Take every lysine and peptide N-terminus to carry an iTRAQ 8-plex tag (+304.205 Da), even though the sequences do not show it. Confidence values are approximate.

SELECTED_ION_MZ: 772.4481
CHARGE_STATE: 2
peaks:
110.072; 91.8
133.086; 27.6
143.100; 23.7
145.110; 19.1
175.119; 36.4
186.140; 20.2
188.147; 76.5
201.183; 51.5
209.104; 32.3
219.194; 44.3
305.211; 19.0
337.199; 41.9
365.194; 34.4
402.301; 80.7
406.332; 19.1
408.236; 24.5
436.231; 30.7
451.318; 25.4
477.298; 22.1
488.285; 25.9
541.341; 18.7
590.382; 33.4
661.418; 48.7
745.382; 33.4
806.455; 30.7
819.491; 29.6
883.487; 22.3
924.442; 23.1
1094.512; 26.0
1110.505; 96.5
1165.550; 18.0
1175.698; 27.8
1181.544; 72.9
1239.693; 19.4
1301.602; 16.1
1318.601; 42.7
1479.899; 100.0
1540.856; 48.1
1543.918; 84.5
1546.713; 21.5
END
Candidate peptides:
#1 TALAPSTM[Oxidation]K [0.60]
Neutral mass: 1542.882 Da
Assigned peaks: 305.211 is whole tag, 451.318 is y1, 477.298 is b2, 590.382 is b3, 661.418 is b4, 819.491 is y5-CH4SO, 883.487 is y5

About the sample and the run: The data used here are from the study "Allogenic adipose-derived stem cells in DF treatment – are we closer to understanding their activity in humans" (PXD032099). Species sampled: Homo sapiens. Conditions of this sample: material: wound scraping; clinical group: neuropathic diabetic foot ulcer. The proteins underwent trypsin digestion. Which instrument? Q Exactive. Note that fragments of known charge are reported as if singly charged.